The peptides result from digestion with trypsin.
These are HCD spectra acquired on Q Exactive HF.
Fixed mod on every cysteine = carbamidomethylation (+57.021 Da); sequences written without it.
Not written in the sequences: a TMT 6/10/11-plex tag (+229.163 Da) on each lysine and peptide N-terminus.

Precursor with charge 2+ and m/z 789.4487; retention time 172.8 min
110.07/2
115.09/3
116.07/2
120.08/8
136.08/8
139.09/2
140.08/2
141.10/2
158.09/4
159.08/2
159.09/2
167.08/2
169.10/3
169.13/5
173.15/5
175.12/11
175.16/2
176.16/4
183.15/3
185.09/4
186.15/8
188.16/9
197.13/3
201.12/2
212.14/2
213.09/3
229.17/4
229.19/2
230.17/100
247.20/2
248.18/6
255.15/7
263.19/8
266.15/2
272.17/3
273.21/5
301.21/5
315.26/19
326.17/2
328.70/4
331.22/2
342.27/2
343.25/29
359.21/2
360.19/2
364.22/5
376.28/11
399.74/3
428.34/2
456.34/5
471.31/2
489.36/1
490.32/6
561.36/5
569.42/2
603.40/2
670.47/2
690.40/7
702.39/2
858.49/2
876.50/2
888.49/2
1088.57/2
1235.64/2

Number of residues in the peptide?
The peptide is 12 residues long.

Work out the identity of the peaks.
[(175.12, "y1 +R"), (272.17, "y2 +P"), (702.39, "y6"), (888.49, "y8 +VS"), (1088.57, "y10 +AE"), (1235.64, "y11 +F"), (343.25, "b1 +I"), (490.32, "b2 +F"), (561.36, "b3 +A"), (690.40, "b4 +E"), (876.50, "b6 +VS"), (158.09, "y1-NH3"), (255.15, "y2-NH3"), (858.49, "b6-H2O"), (315.26, "a1"), (360.19, "int PVY"), (120.08, "imm. F"), (136.08, "imm. Y"), (230.17, "tag ion")]

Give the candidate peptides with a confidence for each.
IFAEVSPVYAPR
How sure: 99%

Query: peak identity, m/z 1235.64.
m/z 1235.64: y11, the last 11 residues (FAEVSPVYAPR), charge 1+.